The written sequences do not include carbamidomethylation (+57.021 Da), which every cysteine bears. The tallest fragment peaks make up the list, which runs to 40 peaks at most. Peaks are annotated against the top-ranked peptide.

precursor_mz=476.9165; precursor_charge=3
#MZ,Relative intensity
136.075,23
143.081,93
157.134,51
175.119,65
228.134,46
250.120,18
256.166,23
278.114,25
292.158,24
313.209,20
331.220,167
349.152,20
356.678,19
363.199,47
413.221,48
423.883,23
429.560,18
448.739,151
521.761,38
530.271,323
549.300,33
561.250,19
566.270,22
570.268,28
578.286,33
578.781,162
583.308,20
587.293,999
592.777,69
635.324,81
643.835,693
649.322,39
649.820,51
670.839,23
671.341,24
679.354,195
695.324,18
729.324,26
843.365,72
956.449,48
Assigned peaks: 175.119 is y1; 331.220 is y2; 583.308 is y4; 292.158 is y4++; 356.678 is y5++; 413.221 is y6++; 448.739 is y7++; 530.271 is y8++; 587.293 is y9++; 643.835 is y10++; 429.560 is y10+++; 679.354 is y11++; 143.081 is b2; 256.166 is b3; 313.209 is y2-H2O; 695.324 is y5-NH3; 521.761 is y8-NH3++; 578.286 is y9-H2O++; 578.781 is y9-NH3++; 635.324 is y10-NH3++; 670.839 is y11-NH3++; 228.134 is internal-IN; 250.120 is internal-NY-CO; 278.114 is internal-NY; 349.152 is internal-NYA; 136.075 is Y immonium; 671.341 is y11-NH3++ isotope
What it could be:
* AAINYALEHDRR	secure, 99%
Molecular formula: C61H97N21O19 | Calculated monoisotopic mass: 1427.7270 Da | Error: +0.5 ppm | Bonds covered: 10 of 11 | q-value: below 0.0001 | Protein: Isocitrate dehydrogenase [NADP] (icd2, A0A0D8FUQ2) | Species: Ferrimicrobium acidiphilum | Neutral mass: 1427.728 Da | Order not fixed by the main ion series: H9-D10

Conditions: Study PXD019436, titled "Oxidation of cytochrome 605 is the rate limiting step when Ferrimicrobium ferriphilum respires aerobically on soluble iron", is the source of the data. The sample was obtained from Ferrimicrobium acidiphilum DSM 19497. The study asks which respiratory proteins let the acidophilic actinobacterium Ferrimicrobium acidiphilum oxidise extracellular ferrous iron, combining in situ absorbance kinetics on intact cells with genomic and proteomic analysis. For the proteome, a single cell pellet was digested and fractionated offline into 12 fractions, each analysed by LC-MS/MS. Sample conditions: strain: DSM 19497; material: cells. The peptides result from digestion with trypsin. These are HCD spectra acquired on Orbitrap Fusion.